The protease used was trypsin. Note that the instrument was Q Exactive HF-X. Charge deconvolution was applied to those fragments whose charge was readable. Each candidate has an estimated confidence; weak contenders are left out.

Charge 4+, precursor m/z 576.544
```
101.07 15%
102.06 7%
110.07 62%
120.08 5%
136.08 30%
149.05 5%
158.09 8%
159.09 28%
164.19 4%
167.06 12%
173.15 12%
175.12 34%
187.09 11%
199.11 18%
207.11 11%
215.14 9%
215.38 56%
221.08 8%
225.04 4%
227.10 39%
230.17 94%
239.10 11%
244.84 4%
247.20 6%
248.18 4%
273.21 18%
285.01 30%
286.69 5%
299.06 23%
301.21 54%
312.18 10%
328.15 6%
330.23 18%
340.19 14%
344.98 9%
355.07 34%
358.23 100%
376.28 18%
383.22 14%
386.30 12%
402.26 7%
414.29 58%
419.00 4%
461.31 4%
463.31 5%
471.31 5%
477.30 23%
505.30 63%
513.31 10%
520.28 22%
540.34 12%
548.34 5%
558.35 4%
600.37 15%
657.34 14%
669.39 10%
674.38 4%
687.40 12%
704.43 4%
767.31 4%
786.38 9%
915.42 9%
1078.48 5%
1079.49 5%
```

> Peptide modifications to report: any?
Yes. Modification(s): a TMT 6/10/11-plex tag on the N-terminus.

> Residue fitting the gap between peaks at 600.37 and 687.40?
Delta = 87.03; match: serine (S) (residue mass 87.03).

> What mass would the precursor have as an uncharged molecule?
2302.147 Da, obtained as 4 × (m/z − 1.00728).

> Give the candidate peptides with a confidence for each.
(+229.16)-AIWSQPELAYEEHHAHR (confident)

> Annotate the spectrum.
tag ion	230.17
immonium H	110.07
b2	414.29
b1	301.21
y1	175.12
immonium Y	136.08
immonium W	159.09
y4	520.28
a1	273.21
immonium Q	101.07
b3	600.37
int PEL	340.19
y3	383.22
y5	657.34
a2	386.30
b4	687.40
b4-H2O	669.39
y2	312.18
y6	786.38
y7	915.42
y1-NH3	158.09
immonium E	102.06
y8	1078.48